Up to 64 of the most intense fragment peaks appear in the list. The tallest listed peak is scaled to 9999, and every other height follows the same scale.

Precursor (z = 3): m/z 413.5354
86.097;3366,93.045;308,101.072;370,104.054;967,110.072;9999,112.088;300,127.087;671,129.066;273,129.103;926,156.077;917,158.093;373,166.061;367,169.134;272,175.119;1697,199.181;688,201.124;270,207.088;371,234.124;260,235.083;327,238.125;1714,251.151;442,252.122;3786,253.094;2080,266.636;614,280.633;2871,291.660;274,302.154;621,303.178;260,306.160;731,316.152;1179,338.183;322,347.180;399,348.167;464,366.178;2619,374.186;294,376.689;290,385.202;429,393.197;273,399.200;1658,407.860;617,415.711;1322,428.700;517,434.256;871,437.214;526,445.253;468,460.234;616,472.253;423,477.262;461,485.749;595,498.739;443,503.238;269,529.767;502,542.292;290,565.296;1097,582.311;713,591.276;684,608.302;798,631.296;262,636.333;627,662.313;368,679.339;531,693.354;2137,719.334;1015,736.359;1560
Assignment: HDIHGAMK[Carbamyl]MR (prob. 90%)
Monoisotopic mass: 1237.5808 Da
Precursor mass error: +2.9 ppm
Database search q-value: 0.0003
Organism: Methanococcus maripaludis
Residues the ladder does not order: H1-D2
What each peak is: 86.097 L/I immonium; 101.072 int GA-CO; 104.054 M immonium; 110.072 H immonium; 112.088 R-NH3 immonium; 129.066 int GA; 158.093 y1-NH3; 175.119 y1; 235.083 b2-H2O; 251.151 int IH; 252.122 b4²⁺; 253.094 b2; 280.633 b5²⁺; 306.160 y2; 316.152 b6²⁺; 338.183 a3; 348.167 b3-H2O; 366.178 b3; 374.186 int AMK[Carbamyl]; 407.860 parent-NH3³⁺; 428.700 y7-NH3²⁺; 437.214 y7²⁺; 460.234 y3-NH3; 477.262 y3; 503.238 b4; 591.276 y4-NH3; 608.302 y4; 631.296 b6; 662.313 y5-NH3; 679.339 y5; 719.334 y6-NH3; 736.359 y6

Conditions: Derived from Methanococcus maripaludis. Sample conditions: strain: JJ (DSM 2067); genome: CP026606; material: cells; medium: McSe medium. Proteins were cut into peptides with trypsin. Spectra from Q Exactive, fragmentation method HCD.